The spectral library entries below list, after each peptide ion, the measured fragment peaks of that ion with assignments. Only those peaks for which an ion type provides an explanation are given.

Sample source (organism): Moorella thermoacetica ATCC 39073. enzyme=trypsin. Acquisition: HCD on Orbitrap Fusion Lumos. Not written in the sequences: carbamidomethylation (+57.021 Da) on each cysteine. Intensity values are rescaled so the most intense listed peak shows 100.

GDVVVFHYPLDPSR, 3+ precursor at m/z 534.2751
Peak: 110.072 / 15 [imm. H]
Peak: 120.081 / 14 [imm. F]
Peak: 136.076 / 13 [imm. Y]
Peak: 171.149 / 18 [int. VV-CO]
Peak: 175.119 / 16 [y1]
Peak: 199.145 / 11 [int. VV]
Peak: 272.124 / 29 [b3]
Peak: 273.134 / 10 [int. HY-CO]
Peak: 285.135 / 21 [int. FH]
Peak: 301.129 / 18 [int. HY]
Peak: 342.174 / 9 [y3-NH3]
Peak: 359.204 / 96 [y3]
Peak: 371.194 / 9 [b4]
Peak: 384.203 / 31 [int. VFH]
Peak: 474.234 / 7 [y4]
Peak: 483.275 / 11 [int. VVFH]
Peak: 492.749 / 26 [y8 2+]
Peak: 547.267 / 13 [int. VFHY]
Peak: 566.285 / 16 [y9 2+]
Peak: 615.820 / 20 [y10 2+]
Peak: 665.353 / 29 [y11 2+]
Peak: 684.369 / 100 [y6]
Peak: 847.432 / 56 [y7]
Peak: 984.494 / 13 [y8]
Peak: 1131.562 / 8 [y9]
Confidence: 99%